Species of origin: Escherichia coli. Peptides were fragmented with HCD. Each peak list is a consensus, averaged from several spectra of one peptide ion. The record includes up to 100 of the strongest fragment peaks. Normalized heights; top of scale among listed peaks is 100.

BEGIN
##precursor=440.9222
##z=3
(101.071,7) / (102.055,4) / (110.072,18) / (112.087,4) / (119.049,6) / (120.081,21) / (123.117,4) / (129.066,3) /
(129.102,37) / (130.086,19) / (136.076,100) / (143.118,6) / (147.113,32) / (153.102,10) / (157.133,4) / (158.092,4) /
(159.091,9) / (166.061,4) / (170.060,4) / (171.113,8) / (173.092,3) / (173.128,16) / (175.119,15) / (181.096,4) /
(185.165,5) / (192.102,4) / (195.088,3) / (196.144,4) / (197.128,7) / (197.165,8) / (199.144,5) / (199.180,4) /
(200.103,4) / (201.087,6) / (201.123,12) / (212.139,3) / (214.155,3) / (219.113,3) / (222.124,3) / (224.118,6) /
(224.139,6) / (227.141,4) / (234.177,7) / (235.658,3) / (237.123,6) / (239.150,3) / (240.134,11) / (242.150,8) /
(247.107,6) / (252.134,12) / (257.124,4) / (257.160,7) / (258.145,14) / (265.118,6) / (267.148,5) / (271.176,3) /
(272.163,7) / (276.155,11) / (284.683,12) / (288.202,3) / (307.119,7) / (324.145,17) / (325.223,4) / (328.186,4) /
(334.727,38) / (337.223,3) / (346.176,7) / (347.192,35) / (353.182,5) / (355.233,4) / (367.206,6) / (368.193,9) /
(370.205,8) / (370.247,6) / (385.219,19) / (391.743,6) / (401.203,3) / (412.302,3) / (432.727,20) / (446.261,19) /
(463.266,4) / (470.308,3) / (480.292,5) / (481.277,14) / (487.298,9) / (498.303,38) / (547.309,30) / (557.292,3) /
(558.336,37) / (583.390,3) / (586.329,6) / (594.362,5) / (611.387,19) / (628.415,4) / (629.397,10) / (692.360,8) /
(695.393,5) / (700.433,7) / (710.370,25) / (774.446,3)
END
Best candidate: KQQLLYTVAEK, probability 99%
Chemical formula: C60H101N15O18
Cleavages seen: 9 of 10
From protein: D-mannonate oxidoreductase (uxuB, P39160)
Organism: Escherichia coli
Order taken from the database: K1-Q2
Marked peaks:
| m/z | ion |
|---|---|
| 101.071 | immonium Q |
| 102.055 | immonium E |
| 120.081 | b2-H2O²⁺ |
| 129.102 | y1-H2O |
| 130.086 | y1-NH3 |
| 136.076 | immonium Y |
| 143.118 | int VA-CO |
| 147.113 | y1 |
| 171.113 | int VA |
| 173.092 | int AE-CO |
| 173.128 | int TV-CO |
| 201.087 | int AE |
| 201.123 | int TV |
| 214.155 | int QL-CO |
| 237.123 | int YT-CO |
| 239.150 | b2-H2O |
| 240.134 | b2-NH3 |
| 242.150 | int QL |
| 247.107 | int YT-H2O |
| 257.124 | int QQ |
| 257.160 | b2 |
| 258.145 | y2-H2O |
| 265.118 | int YT |
| 272.163 | int TVA |
| 276.155 | y2 |
| 347.192 | y3 |
| 355.233 | int QLL |
| 367.206 | b3-H2O |
| 368.193 | b3-NH3 |
| 370.205 | int QQL |
| 385.219 | b3 |
| 401.203 | int TVAE |
| 446.261 | y4 |
| 470.308 | a4 |
| 480.292 | b4-H2O |
| 481.277 | b4-NH3 |
| 498.303 | b4 |
| 547.309 | y5 |
| 583.390 | a5 |
| 594.362 | b5-NH3 |
| 611.387 | b5 |
| 692.360 | y6-H2O |
| 710.370 | y6 |
| 774.446 | b6 |